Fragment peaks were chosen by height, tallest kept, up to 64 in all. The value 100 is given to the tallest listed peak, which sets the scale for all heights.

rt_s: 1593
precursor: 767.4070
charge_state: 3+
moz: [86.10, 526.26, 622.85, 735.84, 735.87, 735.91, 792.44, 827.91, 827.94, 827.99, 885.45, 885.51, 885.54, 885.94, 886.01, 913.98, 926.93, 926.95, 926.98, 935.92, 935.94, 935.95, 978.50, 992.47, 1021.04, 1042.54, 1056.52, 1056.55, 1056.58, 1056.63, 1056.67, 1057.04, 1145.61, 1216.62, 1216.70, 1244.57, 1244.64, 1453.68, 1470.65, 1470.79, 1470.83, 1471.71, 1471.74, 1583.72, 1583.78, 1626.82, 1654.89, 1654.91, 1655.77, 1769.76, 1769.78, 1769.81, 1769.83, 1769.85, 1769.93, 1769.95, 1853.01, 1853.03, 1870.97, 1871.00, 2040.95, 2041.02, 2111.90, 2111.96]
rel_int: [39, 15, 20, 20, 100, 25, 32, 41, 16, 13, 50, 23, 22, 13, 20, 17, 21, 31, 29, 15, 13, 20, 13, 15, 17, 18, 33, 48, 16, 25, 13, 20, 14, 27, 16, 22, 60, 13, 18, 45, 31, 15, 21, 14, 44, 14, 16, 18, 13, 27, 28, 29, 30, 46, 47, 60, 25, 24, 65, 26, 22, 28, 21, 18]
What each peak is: -
Candidate peptides: unknown
Precursor neutral mass: 2299.199 Da

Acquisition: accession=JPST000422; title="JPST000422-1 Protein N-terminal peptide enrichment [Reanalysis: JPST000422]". Sample details: run type: fraction series; organism: Homo sapiens; strain: HEK293T; material: cells; extract: TrypN digest, SCX salt gradient fractionation; fraction: SCX fraction 34. The peptides result from digestion with trypsin. Spectra from Orbitrap Fusion Lumos. MS2 resolution: low (0.5 m/z tolerance).